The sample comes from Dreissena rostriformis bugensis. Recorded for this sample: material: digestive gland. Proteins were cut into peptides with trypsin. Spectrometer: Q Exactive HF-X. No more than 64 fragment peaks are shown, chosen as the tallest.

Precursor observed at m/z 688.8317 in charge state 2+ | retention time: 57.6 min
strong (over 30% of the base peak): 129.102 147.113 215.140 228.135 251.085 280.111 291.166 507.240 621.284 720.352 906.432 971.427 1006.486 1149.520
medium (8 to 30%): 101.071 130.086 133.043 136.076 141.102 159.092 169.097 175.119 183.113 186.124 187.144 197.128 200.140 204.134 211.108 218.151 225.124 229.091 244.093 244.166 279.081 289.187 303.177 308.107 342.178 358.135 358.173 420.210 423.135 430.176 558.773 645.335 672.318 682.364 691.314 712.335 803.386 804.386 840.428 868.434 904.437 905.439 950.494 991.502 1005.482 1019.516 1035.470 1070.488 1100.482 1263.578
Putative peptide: INNEWVNSESGK
Probability: 90%
Modified residues: none
Calculated monoisotopic mass: 1375.6368 Da
Share of listed intensity explained: 47%
Bonds covered: 10 of 11
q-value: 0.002
Protein match: Aldehyde dehydrogenase (DPMN_143499, A0A9D4GH85)
Observed mass: 1375.649 Da
Cleavage: one end was not made by the enzyme
Fragment ions:
129.102	y1-18
130.086	y1-17
147.113	y1
159.092	imm W
186.124	y2-18
200.140	a2
204.134	y2
211.108	b2-17
228.135	b2
291.166	y3
342.178	b3
358.135	internal NNE
420.210	y4
430.176	internal NEW
507.240	y5
621.284	y6
720.352	y7
906.432	y8
1035.470	y9
1149.520	y10